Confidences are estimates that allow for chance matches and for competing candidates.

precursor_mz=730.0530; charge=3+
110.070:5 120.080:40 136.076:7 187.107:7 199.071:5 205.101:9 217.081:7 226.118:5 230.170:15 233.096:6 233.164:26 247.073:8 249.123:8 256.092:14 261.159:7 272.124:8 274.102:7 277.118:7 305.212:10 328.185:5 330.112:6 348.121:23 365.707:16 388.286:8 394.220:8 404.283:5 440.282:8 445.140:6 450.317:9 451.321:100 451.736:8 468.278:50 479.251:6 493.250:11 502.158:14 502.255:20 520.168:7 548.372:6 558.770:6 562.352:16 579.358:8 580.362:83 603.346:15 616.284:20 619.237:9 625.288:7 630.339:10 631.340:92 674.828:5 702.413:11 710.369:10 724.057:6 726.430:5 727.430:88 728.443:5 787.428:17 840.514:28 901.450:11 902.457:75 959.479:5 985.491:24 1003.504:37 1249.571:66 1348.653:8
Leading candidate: [TMTpro]-YYVGDTMDVLFEK[TMTpro]
Conf.: very high
Formula: C89[13C]14H156N16[15N]4O29S
Mass error: -2.2 ppm
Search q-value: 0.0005
Protein: 3-hydroxyanthranilate 3,4-dioxygenase (HAAO, P46952)
Protein positions: 118-130
Stretches of unproven order: V3-G4, M7-D8
Annotation: immonium F at 120.080; immonium Y at 136.076; internal-DT-H2O at 199.071; internal-TM-CO at 205.101; internal-DT at 217.081; internal-TM at 233.096; internal-LF-CO at 233.164; internal-MD at 247.073; internal-FE-CO at 249.123; internal-GDT-H2O at 256.092; internal-LF at 261.159; internal-VGD at 272.124; internal-GDT at 274.102; internal-FE at 277.118; cleaved tag at 305.212; internal-DVL at 328.185; internal-DTM-H2O at 330.112; internal-DTM at 348.121; a1+ at 440.282; y1+ at 451.321; b1+ at 468.278; y2-H2O+ at 562.352; y2+ at 580.362; a2+ at 603.346; b2+ at 631.340; a3+ at 702.413; precursor-H2O+++ at 724.057; y3+ at 727.430; b4+ at 787.428; y4+ at 840.514; b5+ at 902.457; b6-H2O+ at 985.491; b6+ at 1003.504; b8+ at 1249.571

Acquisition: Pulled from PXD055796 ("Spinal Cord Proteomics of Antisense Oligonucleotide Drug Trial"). Organism of origin: Homo sapiens. The protein sample was treated with trypsin for digestion. Which instrument and fragmentation? Orbitrap Astral and HCD.